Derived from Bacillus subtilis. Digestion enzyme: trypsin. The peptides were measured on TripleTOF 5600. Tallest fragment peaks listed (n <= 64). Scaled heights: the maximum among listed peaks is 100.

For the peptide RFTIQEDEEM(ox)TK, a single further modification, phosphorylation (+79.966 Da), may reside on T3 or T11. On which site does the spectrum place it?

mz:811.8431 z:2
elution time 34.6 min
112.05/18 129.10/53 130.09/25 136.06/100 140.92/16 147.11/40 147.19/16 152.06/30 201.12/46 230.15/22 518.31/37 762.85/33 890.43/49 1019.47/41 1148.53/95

T11 accounts for b7+ at 890.43, b8+ at 1019.47 and b9+ at 1148.53, which T3 cannot do. The location is T11: RFTIQEDEEM(ox)T(ph)K.

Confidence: secure, 99%
Fragment assignments: 129.10 y1-H2O+ | 130.09 y1-NH3+ | 147.11 y1+ | 230.15 y2-H3PO4+ | 518.31 b4+ | 762.85 parent-H3PO4++ | 890.43 b7+ | 1019.47 b8+ | 1148.53 b9+